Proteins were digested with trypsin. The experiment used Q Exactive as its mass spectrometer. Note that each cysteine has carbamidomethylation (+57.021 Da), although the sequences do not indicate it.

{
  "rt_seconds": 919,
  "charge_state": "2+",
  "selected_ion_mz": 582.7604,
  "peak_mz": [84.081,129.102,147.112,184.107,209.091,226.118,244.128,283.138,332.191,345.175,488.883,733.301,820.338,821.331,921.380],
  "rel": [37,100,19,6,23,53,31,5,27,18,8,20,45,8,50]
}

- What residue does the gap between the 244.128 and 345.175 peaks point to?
  With a residue mass of 101.048, threonine (T) matches the gap of 101.047.

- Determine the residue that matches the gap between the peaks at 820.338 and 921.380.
  The observed gap, 101.042, agrees with the residue mass of threonine (T), 101.048.

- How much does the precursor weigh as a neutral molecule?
  Take the m/z, subtract 1.00728, multiply what remains by 2, and you get 1163.506 Da.

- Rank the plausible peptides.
  DKTSGDNDGQK (very high)

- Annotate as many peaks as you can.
  84.081 → K-NH3 immonium
129.102 → y1-H2O
147.112 → y1
226.118 → b2-H2O
244.128 → b2
332.191 → y3
345.175 → b3
733.301 → y7
820.338 → y8
921.380 → y9

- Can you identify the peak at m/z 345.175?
  m/z 345.175 = b3; the first 3 residues (DKT), charge 1+.

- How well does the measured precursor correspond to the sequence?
  The calculated m/z comes out at 582.7600, for an error of +0.7 ppm.

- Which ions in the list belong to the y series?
  y1, y3, y7, y8 and y9.

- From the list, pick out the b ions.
  b2 and b3.